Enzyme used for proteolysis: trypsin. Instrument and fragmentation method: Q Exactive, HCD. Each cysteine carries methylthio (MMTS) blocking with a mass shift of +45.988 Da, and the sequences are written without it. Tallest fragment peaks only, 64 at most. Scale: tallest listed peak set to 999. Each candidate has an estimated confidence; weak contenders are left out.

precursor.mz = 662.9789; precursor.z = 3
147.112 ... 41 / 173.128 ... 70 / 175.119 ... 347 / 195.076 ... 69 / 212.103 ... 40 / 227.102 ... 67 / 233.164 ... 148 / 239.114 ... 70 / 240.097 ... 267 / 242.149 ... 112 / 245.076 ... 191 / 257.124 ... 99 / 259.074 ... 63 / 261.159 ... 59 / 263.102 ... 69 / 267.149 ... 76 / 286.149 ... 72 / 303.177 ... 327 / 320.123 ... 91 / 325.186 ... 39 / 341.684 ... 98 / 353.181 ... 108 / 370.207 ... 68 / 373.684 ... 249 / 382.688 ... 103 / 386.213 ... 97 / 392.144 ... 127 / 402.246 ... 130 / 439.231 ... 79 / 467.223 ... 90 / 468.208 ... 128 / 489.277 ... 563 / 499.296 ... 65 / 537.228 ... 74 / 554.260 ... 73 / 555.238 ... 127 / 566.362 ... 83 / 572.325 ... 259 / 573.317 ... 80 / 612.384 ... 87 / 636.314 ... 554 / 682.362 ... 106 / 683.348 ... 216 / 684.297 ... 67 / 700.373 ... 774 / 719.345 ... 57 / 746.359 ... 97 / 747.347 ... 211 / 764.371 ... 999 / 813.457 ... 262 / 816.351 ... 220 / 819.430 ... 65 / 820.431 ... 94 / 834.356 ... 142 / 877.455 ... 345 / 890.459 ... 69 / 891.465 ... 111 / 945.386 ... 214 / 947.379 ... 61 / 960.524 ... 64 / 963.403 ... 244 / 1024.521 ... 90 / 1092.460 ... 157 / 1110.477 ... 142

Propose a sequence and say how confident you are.
1. QQLDSFDEFIQM[Oxidation]SVQR - 99%

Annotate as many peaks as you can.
[(175.119, "y1+"), (233.164, "int FI-CO"), (239.114, "b2-H2O+"), (240.097, "b2-NH3+"), (242.149, "int QL"), (245.076, "int DE"), (257.124, "b2+"), (261.159, "int FI"), (263.102, "int FD"), (286.149, "y2-NH3+"), (303.177, "y2+"), (353.181, "b3-NH3+"), (370.207, "b3+"), (373.684, "y6-H2O++"), (382.688, "y6++"), (392.144, "int FDE"), (402.246, "y3+"), (439.231, "y7++"), (467.223, "b4-H2O+"), (468.208, "b4-NH3+"), (489.277, "y4+"), (554.260, "b5-H2O+"), (555.238, "b5-NH3+"), (636.314, "y5+"), (700.373, "y6-CH4SO+"), (746.359, "y6-H2O+"), (747.347, "y6-NH3+"), (764.371, "y6+"), (813.457, "y7-CH4SO+"), (816.351, "b7-H2O+"), (834.356, "b7+"), (877.455, "y7+"), (945.386, "b8-H2O+"), (960.524, "y8-CH4SO+"), (963.403, "b8+"), (1024.521, "y8+"), (1092.460, "b9-H2O+"), (1110.477, "b9+")]

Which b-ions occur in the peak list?
b2, b3, b7, b8 and b9.

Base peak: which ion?
m/z 764.371 is due to y6+, that is, the last 6 residues (QMSVQR), charge 1+.

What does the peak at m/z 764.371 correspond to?
It is y6+ at m/z 764.371: the last 6 residues (QMSVQR), charge 1+.

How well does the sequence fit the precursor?
Taking 662.9790 as the calculated m/z, the error equals -0.2 ppm.